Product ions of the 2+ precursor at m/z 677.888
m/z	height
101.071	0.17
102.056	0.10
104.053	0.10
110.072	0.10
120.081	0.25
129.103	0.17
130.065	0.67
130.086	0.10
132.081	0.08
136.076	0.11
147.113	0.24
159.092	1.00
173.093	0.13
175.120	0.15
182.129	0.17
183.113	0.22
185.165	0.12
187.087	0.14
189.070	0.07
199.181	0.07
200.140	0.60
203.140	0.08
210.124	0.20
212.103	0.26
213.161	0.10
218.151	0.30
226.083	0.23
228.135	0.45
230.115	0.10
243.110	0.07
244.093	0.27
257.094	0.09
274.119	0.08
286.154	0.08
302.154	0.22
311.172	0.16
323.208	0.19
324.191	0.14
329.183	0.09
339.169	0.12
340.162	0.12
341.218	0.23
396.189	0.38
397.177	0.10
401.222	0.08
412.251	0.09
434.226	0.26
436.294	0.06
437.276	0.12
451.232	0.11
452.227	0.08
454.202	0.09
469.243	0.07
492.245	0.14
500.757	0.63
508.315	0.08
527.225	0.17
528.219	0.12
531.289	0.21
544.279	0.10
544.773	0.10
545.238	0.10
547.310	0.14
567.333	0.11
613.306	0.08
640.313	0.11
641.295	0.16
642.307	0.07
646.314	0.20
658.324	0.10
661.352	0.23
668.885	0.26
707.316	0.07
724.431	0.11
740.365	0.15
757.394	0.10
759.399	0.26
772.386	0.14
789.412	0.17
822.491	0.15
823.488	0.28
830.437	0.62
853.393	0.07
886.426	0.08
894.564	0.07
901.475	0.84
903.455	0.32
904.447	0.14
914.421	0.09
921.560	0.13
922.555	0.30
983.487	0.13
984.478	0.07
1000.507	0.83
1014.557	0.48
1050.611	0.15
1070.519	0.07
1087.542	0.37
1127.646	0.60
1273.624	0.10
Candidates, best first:
1) QVLLAALDEINR	firm, 99%
Formula: C59H103N17O19; Share of listed intensity explained: 30%; Organism: Gallus gallus; Neutral mass: 1353.761 Da
Marked peaks: 901.48 is y8, 830.44 is y7, 1127.65 is y10, 200.14 is a2, 1014.56 is y9, 228.14 is b2, 668.89 is precursor-H2O++, 759.40 is y6, 341.22 is b3, 531.29 is y4, 210.12 is b2-H2O, 646.31 is y5, 323.21 is b3-H2O, 101.07 is a1, 175.12 is y1, 324.19 is b3-NH3, 437.28 is b4-NH3, 102.06 is immonium E, 508.32 is b5-NH3, 436.29 is b4-H2O
Probable co-eluting peptide: ENLGMLVWSPNQNLSEAK/3 at m/z 677.34, with 147.11 is y1, 218.15 is y2, 244.09 is b2, 434.23 is y4, 545.24 is b5, 547.31 is y5, 658.32 is b6, 661.35 is y6, 757.39 is b7, 789.41 is y7, 903.46 is y8, 1000.51 is y9, 1087.54 is y10, 1273.62 is y11

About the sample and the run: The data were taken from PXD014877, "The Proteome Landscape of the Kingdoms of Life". Experimental condition: organism: Gallus gallus; fraction: high-pH fraction 7. Digestion: trypsin. The measurements used Q Exactive as the mass spectrometer and HCD for fragmentation.